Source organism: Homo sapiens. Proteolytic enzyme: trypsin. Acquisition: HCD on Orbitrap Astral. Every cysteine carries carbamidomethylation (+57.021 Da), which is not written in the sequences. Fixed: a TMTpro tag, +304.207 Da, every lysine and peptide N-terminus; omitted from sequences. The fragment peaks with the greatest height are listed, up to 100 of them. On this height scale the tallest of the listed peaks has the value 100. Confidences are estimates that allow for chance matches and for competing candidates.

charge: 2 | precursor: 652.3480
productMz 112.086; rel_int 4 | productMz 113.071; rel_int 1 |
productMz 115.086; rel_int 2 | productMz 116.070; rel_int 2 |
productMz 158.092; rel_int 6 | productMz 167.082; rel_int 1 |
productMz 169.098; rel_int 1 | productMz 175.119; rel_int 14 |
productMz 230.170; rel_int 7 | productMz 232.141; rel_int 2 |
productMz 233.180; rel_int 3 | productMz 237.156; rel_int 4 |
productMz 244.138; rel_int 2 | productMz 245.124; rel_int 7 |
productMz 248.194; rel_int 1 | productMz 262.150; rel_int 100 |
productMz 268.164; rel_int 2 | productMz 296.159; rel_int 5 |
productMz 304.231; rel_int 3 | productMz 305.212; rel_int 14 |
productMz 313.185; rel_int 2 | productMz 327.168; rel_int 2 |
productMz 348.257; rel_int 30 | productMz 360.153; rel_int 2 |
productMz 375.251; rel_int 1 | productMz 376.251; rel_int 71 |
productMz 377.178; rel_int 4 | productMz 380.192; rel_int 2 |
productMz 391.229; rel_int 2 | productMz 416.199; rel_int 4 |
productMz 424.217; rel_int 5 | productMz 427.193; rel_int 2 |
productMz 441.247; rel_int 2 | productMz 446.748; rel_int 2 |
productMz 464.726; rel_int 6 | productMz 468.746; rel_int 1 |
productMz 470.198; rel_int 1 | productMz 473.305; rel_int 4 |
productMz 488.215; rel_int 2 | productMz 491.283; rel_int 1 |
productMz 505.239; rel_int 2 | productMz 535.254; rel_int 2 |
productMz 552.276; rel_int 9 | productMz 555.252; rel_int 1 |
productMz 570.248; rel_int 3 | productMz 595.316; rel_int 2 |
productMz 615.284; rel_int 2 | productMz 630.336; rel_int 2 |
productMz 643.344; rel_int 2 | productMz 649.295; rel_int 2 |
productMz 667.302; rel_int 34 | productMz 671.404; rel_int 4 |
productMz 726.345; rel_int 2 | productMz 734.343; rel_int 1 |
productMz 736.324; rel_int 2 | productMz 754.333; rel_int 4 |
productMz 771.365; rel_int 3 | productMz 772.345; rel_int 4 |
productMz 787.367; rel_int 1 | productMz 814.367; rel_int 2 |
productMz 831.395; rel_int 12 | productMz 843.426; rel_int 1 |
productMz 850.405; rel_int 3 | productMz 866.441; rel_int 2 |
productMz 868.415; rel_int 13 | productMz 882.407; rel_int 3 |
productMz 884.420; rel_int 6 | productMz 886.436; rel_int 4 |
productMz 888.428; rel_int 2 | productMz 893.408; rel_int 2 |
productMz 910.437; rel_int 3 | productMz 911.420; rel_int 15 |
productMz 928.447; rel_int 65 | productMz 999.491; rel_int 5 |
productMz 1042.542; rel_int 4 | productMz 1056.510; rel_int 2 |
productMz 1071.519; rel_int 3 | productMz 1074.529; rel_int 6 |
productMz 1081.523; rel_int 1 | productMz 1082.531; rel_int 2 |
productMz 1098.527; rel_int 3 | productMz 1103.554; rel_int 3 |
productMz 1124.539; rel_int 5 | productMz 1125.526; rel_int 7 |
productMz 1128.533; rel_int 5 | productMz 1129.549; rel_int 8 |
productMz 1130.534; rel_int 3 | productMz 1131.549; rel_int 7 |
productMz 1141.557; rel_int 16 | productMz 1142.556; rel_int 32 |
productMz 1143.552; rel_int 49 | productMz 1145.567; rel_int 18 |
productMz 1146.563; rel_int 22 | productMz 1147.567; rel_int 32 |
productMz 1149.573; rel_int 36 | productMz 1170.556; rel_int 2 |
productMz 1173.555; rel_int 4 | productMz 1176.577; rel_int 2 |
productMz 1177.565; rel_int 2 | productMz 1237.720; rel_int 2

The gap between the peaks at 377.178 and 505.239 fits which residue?
That is a gap of 128.061, so it matches glutamine (Q) (residue mass 128.059).

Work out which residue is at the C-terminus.
Arginine [R].

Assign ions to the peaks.
y2 at 262.150; b1 at 376.251; y8 at 928.447; internal PPTQQD at 667.302; a1 at 348.257; y8-NH3 at 911.420; cleaved tag at 305.212; y1 at 175.119; y7 at 831.395; internal PPTQQ at 552.276; y2-NH3 at 245.124; y1-NH3 at 158.092; y8²⁺ at 464.726; internal PPT at 296.159; internal PPTQ at 424.217; y3 at 377.178; imm R-NH3 at 112.086; b4 at 671.404; b2 at 473.305; b7 at 1042.542; y7²⁺ at 416.199; y8-H2O at 910.437; internal PTQQD at 570.248; y2-H2O at 244.138; prec-H2O²⁺ at 643.344; y3-NH3 at 360.153; y4 at 505.239; internal PTQ at 327.168; y7-NH3 at 814.367; y5-H2O at 615.284; y6 at 734.343

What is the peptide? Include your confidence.
APPTQQDSR (confident, 99%)

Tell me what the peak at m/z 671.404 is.
The identity of the m/z 671.404 peak is b4: the first 4 residues (APPT), charge 1+.

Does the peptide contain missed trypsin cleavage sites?
The peptide contains none.

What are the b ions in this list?
b1, b2, b4 and b7.

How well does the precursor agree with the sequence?
-2.9 ppm, based on a calculated m/z of 652.3499.